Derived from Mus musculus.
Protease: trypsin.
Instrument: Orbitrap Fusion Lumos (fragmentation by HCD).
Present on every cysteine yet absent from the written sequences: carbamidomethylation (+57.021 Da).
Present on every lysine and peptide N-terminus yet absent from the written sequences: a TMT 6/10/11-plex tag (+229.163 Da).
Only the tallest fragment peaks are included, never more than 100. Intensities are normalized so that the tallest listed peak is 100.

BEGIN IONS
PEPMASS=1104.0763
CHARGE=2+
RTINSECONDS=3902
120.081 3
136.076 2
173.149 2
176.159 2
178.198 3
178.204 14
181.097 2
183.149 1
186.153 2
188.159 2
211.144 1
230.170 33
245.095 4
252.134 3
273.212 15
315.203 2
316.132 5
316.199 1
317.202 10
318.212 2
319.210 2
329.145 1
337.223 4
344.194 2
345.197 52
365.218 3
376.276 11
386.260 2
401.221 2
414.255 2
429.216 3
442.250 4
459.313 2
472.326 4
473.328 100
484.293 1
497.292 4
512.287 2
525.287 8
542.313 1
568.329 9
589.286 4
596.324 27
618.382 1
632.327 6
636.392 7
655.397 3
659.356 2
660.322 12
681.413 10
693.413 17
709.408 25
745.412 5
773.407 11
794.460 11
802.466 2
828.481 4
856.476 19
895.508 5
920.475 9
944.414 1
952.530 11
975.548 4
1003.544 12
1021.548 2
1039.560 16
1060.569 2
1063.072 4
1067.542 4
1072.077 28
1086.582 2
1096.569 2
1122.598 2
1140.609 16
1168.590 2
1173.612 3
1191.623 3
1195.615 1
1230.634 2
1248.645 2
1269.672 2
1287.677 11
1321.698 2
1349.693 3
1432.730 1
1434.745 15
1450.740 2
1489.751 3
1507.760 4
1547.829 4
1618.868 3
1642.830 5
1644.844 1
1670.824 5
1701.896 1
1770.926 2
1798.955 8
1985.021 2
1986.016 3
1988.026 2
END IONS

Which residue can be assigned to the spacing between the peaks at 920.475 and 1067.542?
The interval measures 147.067 and matches phenylalanine (F), residue mass 147.068.

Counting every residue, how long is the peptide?
Number of residues: 16.

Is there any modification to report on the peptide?
Yes, as follows: oxidation on M3.

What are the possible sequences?
DPM[+15.9949]AIFFTSGTTGYPK
Chance of being right: 99%

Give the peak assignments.
120.081 imm. F, 136.076 imm. Y, 230.170 cleaved tag, 245.095 int PM[+15.9949], 316.132 int PM[+15.9949]A, 317.202 a1, 345.197 b1, 376.276 y1, 414.255 a2, 429.216 int PM[+15.9949]AI, 442.250 b2, 473.328 y2, 525.287 b3-CH4SO, 589.286 b3, 596.324 b4-CH4SO, 618.382 y3-H2O, 632.327 a4, 636.392 y3, 660.322 b4, 693.413 y4, 709.408 b5-CH4SO, 745.412 a5, 773.407 b5, 794.460 y5, 856.476 b6-CH4SO, 895.508 y6, 920.475 b6, 952.530 y7, 1003.544 b7-CH4SO, 1021.548 y8-H2O, 1039.560 y8, 1067.542 b7, 1072.077 p-CH4SO++, 1122.598 y9-H2O, 1140.609 y9, 1168.590 b8, 1191.623 b9-CH4SO, 1248.645 b10-CH4SO, 1269.672 y10-H2O, 1287.677 y10, 1349.693 b11-CH4SO, 1434.745 y11, 1450.740 b12-CH4SO, 1507.760 b13-CH4SO, 1547.829 y12, 1618.868 y13, 1670.824 b14-CH4SO, 1701.896 y14-CH4SO, 1798.955 y15-CH4SO

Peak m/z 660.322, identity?
That's b4 at m/z 660.322, in other words the first 4 residues (DPMA), charge 1+.

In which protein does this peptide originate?
Acyl-coenzyme A synthetase ACSM1, mitochondrial (Acsm1, Q91VA0), residues 215 to 230.